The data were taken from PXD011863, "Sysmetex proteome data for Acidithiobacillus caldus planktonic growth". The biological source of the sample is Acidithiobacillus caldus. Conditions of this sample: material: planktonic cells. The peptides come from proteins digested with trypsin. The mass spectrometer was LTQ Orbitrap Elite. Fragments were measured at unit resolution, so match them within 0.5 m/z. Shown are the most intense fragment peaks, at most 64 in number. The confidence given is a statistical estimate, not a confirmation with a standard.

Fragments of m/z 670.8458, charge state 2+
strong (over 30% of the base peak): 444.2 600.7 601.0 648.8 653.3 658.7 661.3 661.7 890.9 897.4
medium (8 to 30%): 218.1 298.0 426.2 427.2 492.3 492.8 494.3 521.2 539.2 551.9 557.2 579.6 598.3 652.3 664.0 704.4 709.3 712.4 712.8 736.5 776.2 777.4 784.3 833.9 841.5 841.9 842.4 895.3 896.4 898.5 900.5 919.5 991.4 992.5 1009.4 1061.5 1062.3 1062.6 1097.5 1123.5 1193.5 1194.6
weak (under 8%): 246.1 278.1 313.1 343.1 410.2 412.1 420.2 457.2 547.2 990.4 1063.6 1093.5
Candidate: GLEAEHFIPEAK (confident)
Modifications: none; Theoretical neutral mass: 1339.6772 Da; Mass error: -0.1 ppm; Matched intensity: 30%; Backbone bonds with an ion: 6 of 11; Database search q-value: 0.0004; Measured neutral mass: 1339.677 Da; Residues the ladder does not order: G1-E3, A4-E5, P9-E10, A11-K12
Fragment assignments: 218.1 (y(2)), 343.1 (a(4)), 426.2 (y(4)-18), 444.2 (y(4)), 521.2 (y(9)^2), 557.2 (y(5)), 661.7 (p-18^2), 704.4 (y(6)), 784.3 (b(7)), 841.5 (y(7)), 897.4 (b(8)), 898.5 (b(8) 13C), 1123.5 (b(10))